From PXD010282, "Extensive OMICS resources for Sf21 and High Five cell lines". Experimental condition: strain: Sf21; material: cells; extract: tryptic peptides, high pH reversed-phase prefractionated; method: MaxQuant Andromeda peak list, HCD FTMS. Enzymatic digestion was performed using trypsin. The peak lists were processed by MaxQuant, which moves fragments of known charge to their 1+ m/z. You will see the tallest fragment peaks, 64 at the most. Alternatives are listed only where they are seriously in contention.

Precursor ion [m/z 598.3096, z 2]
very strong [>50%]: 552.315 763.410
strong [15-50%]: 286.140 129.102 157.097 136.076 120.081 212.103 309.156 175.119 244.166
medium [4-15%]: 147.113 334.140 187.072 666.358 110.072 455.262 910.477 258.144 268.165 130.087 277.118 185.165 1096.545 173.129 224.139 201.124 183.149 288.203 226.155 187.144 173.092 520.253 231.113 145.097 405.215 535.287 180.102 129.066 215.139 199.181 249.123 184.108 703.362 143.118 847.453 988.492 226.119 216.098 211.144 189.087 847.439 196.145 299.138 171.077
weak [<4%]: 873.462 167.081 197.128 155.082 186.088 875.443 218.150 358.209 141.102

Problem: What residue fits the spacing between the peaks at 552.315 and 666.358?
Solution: Difference 114.043, in line with asparagine (N) (residue mass 114.043).

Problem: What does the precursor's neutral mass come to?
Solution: Multiplying (m/z − 1.00728) by 2 gives a neutral mass of 1194.605 Da.

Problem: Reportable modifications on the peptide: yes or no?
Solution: None to report.

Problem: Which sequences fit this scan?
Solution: VGEFPNPPNPK
Match probability: 0.99
Competing matches: none

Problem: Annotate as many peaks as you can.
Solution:
ion	m/z
y1	147.113
y2	244.166
y3	358.209
y4	455.262
y5	552.315
y6	666.358
y7	763.410
y8	910.477
y10	1096.545
b2	157.097
b3	286.140
y1-NH3	130.087
y2-H2O	226.155
y5-NH3	535.287
a2	129.102
a3	258.144
internal PN-CO	184.108
internal GE	187.072
internal PN	212.103
internal EF-CO	249.123
internal EF	277.118
internal PNP	309.156
internal GEF	334.140
internal PNPPN	520.253
imm F	120.081

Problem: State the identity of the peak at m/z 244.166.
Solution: You are looking at y2 at m/z 244.166, which corresponds to the last 2 residues (PK), charge 1+.